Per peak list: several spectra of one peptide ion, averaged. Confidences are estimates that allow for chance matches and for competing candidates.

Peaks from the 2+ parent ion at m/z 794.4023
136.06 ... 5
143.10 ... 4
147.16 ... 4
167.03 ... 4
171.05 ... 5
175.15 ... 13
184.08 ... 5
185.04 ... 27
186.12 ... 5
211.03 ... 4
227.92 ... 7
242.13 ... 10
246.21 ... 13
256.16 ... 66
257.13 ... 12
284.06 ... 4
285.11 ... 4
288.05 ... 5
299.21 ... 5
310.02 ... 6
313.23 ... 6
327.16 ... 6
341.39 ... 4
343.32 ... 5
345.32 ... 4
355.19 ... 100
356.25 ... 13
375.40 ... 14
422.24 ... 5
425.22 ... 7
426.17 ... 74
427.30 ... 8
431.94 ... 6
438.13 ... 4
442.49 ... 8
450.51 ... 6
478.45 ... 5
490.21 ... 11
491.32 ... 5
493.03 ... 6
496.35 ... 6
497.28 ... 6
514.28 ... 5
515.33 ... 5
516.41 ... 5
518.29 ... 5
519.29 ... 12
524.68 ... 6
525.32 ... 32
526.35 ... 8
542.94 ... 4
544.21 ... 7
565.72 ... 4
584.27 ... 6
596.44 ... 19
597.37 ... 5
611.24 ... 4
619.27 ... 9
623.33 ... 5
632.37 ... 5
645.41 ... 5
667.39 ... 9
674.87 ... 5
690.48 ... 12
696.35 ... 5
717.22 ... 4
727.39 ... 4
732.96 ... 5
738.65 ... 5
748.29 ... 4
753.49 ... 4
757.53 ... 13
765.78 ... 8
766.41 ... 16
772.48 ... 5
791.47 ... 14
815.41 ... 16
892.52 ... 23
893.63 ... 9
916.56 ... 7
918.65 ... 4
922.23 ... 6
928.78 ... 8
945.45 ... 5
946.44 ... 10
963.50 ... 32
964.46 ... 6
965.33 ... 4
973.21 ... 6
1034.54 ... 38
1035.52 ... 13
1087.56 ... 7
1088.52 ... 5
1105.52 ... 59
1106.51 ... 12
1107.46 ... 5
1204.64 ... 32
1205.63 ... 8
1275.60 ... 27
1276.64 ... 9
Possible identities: {"AAAVAVAAATTAEDEAR": "99%"}
Modifications: none | Calculated monoisotopic mass: 1586.7900 Da | Intensity explained: 35% | Backbone bonds with an ion: 14 of 16
Ion assignments: {"y11": 1105.52, "y10": 1034.54, "y9": 963.50, "y12": 1204.64, "y13": 1275.60, "y8": 892.52, "y3": 375.40, "y7": 791.47, "y1": 175.15, "y2": 246.21, "y10 13C": 1035.52, "y11 13C": 1106.51, "y6": 690.48, "y4": 490.21, "y9-NH3": 946.44, "y13 13C": 1276.64, "y8 13C": 893.63, "y5": 619.27, "y12 13C": 1205.63, "y11-H2O": 1087.56, "b4": 313.23, "y9 13C": 964.46, "y9-H2O": 945.45, "b9": 696.35, "b2": 143.10}

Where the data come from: Origin (species): Zea mays. Ion dissociation was performed by HCD. Fragment masses are of low resolution, good to about 0.5 m/z.